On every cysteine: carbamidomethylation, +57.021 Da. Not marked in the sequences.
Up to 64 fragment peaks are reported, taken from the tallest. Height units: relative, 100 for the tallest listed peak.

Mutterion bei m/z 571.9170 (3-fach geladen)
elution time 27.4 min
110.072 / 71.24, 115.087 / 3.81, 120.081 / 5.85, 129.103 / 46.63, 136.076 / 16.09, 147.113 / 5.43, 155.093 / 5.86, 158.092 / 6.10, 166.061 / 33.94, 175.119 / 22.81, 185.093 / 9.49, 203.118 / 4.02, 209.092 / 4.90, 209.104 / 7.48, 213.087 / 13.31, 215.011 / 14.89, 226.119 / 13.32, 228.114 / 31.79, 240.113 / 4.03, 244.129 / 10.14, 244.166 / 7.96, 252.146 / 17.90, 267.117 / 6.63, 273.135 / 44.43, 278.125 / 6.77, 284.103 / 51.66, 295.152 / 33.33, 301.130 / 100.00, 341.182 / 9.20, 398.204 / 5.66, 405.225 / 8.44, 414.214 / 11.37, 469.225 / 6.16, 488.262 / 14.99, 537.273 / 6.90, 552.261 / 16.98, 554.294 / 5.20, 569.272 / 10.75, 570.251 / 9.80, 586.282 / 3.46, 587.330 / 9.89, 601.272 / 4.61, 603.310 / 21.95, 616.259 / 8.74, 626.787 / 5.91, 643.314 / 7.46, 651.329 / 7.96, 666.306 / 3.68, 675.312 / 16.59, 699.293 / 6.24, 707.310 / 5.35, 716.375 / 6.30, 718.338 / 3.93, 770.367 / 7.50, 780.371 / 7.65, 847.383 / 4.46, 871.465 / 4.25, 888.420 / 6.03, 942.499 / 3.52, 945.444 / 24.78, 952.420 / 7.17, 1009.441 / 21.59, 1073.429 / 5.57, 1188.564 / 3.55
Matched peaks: 175.12 (y1 +R); 469.23 (y3 +FM(ox)); 616.26 (y4 +M(ox)); 601.27 (y10^2+); 707.31 (y12^2+ +PD); 301.13 (b2 +YH); 158.09 (y1-NH3); 405.23 (y3-CH4SO); 552.26 (y4-CH4SO); 651.33 (y5-CH4SO); 780.37 (y6-CH4SO); 952.42 (y8-CH4SO); 1009.44 (y9-CH4SO); 569.27 (y10-CH4SO^2+); 675.31 (y12-CH4SO^2+); 273.14 (a2); 341.18 (internal PDK); 398.20 (internal PDKG); 570.25 (internal PDKGGD); 110.07 (immonium H); 120.08 (immonium F); 136.08 (immonium Y)
Putative peptide: YHPDKGGDEVM(ox)FM(ox)R
P(correct): 0.90
Mods: oxidation on M11 and oxidation on M13
Theoretical neutral mass: 1712.7287 Da
Mass error: +0.3 ppm
Intensity explained: 45%
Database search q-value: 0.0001
Source protein: Translocation protein SEC63 homolog (SEC63, Q9UGP8)
Residues: 131-144
Precursor neutral mass: 1712.729 Da

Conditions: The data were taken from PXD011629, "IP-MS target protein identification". Experimental condition: material: SDS-PAGE gel band of immunoprecipitate; treatment: immunoprecipitation with monoclonal antibody; extract: antibody pull-down, in-gel digest. Digestion: trypsin. Fragmentation was carried out by HCD.